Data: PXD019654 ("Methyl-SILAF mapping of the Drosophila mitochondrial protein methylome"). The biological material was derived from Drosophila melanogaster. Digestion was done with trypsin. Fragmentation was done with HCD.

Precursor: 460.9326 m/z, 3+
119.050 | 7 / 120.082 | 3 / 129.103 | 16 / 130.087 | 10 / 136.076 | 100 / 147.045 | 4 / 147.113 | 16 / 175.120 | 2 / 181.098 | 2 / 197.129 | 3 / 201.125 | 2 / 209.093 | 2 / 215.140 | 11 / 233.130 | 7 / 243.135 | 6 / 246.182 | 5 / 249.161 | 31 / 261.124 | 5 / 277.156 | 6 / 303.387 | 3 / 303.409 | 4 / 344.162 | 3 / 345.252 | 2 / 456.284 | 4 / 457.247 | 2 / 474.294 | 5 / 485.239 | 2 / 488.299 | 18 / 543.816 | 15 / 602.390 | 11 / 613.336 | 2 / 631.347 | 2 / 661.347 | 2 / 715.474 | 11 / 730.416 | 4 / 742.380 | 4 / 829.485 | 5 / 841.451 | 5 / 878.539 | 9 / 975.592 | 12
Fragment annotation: 147.11: y1 +K | 246.18: y2 +V | 345.25: y3 +V | 474.29: y4 +E | 602.39: y5 +K | 715.47: y6 +L | 878.54: y7 +Y | 975.59: y8 +P | 488.30: y8 2+ | 277.16: b2 +YL | 129.10: y1-H2O | 130.09: y1-NH3 | 456.28: y4-H2O | 543.82: y9-H2O 2+ | 485.24: b4-H2O | 249.16: a2 | 215.14: LE-CO internal | 233.13: PY-CO internal | 243.14: LE internal | 261.12: PY internal | 631.35: PYLKE internal | 730.42: PYLKEV internal | 136.08: immonium Y
Proposed peptides:
* YLEPYLKEVVK (99%)
Modified residues: none
Formula: C67H105N13O18
Calculated monoisotopic mass: 1379.7701 Da
Intensity explained: 85%
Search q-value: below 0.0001
Protein's organism: Drosophila melanogaster
Neutral mass: 1379.776 Da
Residues whose order the peaks leave open: Y1-L2